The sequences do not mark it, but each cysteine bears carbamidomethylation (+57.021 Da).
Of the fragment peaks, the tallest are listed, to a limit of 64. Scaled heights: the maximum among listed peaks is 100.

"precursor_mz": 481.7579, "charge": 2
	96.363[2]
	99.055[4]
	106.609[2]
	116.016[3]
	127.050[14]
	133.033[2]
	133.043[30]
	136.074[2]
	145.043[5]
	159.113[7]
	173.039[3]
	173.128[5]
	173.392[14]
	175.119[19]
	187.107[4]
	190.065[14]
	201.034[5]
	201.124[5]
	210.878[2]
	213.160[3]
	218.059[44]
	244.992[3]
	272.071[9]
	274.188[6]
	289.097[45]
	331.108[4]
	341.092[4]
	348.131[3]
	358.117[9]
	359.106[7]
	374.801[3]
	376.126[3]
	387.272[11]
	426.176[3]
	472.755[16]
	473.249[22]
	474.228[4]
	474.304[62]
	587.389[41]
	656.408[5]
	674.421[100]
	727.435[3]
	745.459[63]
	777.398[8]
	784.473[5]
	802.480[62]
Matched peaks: [(133.043, "a1"), (173.128, "internal-SL-CO"), (175.119, "y1"), (190.065, "a2"), (201.124, "internal-SL"), (213.160, "internal-LV"), (218.059, "b2"), (274.188, "y2"), (289.097, "b3"), (358.117, "b4-H2O"), (376.126, "b4"), (387.272, "y3"), (472.755, "p-H2O++"), (473.249, "p-NH3++"), (474.304, "y4"), (587.389, "y5"), (656.408, "y6-H2O"), (674.421, "y6"), (745.459, "y7"), (784.473, "y8-H2O"), (802.480, "y8")]
ID: CGASLSLVR
Match probability: 0.99
Next best: none found
Elemental formula: C39H71N13O13S | Theoretical neutral mass: 961.5015 Da | Intensity explained: 83% | Backbone bonds with an ion: 8 of 8 | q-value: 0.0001 | Source protein: Proline--tRNA ligase (proS, A0A0D8FWE4) | Location: 390-398 | Species: Ferrimicrobium acidiphilum

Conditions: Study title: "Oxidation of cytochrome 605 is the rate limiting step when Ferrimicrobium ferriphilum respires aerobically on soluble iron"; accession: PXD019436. This one is from Ferrimicrobium acidiphilum DSM 19497. The study asks which respiratory proteins let the acidophilic actinobacterium Ferrimicrobium acidiphilum oxidise extracellular ferrous iron, combining in situ absorbance kinetics on intact cells with genomic and proteomic analysis. For the proteome, a single cell pellet was digested and fractionated offline into 12 fractions, each analysed by LC-MS/MS. enzyme=trypsin. MS instrument: Orbitrap Fusion | fragmentation: HCD.